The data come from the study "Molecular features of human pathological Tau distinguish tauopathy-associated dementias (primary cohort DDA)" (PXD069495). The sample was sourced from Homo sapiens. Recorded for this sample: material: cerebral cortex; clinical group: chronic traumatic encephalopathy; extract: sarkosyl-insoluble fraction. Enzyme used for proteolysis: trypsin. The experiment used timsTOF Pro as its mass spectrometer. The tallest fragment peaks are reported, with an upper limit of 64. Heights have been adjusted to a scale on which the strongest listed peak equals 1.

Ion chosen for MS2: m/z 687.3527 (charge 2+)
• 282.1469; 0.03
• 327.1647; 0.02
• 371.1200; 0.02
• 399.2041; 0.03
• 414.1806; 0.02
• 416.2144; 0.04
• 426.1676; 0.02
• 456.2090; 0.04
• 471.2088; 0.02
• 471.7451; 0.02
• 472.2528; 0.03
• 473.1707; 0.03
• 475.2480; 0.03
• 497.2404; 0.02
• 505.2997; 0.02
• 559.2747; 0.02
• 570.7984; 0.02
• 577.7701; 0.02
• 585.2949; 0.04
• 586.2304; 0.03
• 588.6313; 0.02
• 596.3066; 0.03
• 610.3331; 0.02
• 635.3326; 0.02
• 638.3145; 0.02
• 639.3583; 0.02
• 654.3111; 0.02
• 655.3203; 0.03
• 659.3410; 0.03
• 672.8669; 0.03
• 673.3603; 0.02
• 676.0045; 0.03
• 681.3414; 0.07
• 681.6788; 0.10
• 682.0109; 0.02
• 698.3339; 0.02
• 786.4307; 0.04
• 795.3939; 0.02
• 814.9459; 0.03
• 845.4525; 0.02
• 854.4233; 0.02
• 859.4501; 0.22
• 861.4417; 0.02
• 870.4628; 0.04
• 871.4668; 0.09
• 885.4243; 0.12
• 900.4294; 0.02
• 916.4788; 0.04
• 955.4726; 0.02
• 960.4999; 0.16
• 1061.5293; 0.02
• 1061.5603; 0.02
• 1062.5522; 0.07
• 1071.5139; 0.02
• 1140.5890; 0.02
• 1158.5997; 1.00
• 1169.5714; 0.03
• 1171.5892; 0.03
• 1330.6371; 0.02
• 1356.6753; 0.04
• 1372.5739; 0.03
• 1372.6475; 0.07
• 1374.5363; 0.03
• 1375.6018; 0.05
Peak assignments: 1158.60 -> y11, 859.45 -> y8, 960.50 -> y9, 456.21 -> internal TPQE, 570.80 -> y11-H2O 2+, 471.75 -> y9-H2O 2+, 1140.59 -> y11-H2O, 505.30 -> y5, 497.24 -> b5-H2O, 654.31 -> internal PTTPQE, 1061.56 -> y10, 327.16 -> internal QPT
Possible identities:
* SQPTTPQETVTGK: 0.90
Calculated monoisotopic mass: 1372.6834 Da
Cleavages seen: 5 of 12
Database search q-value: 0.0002
Protein match: Protein piccolo (PCLO, Q9Y6V0)
Organism: Homo sapiens